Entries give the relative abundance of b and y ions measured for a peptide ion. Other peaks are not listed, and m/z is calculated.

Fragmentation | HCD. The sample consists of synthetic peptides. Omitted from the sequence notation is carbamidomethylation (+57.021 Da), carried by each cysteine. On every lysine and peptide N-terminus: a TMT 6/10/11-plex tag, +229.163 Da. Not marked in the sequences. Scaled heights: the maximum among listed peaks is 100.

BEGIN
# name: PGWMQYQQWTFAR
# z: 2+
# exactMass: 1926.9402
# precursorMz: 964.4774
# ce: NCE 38
175.119 [100][y1] 246.156 [18][y2] 327.223 [6][b1] 384.244 [66][b2] 393.224 [23][y3] 494.272 [22][y4] 570.324 [77][b3] 680.352 [14][y5]
701.364 [49][b4] 808.410 [9][y6] 829.423 [63][b5] 936.469 [21][y7] 992.486 [27][b6] 1099.532 [13][y8] 1120.545 [23][b7] 1227.591 [14][y9]
1248.603 [17][b8] 1358.631 [16][y10]
END

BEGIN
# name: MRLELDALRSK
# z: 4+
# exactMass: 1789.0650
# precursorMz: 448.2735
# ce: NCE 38
259.160 [13][b2^2] 310.208 [4][y3^2] 361.211 [8][b1] 366.750 [3][y4^2] 376.276 [21][y1] 380.223 [16][b4^2] 402.269 [73][y5^2] 436.765 [6][b5^2]
443.262 [10][b9^3] 459.782 [27][y6^2] 463.308 [41][y2] 494.278 [100][b6^2] 516.324 [31][y7^2] 517.312 [4][b2] 529.797 [37][b7^2] 580.845 [18][y8^2]
586.339 [11][b8^2] 637.388 [13][y9^2] 759.438 [2][b4] 987.549 [3][b6] 1058.587 [3][b7]
END

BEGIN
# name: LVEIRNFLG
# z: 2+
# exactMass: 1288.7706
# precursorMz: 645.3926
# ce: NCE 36
189.123 [18][y2] 343.254 [71][b1] 420.779 [37][b5^2] 442.323 [29][b2] 477.800 [24][b6^2] 551.335 [30][b7^2] 571.365 [100][b3] 606.336 [10][y5]
607.877 [18][b8^2] 684.449 [27][b4] 719.420 [79][y6] 947.531 [48][y8]
END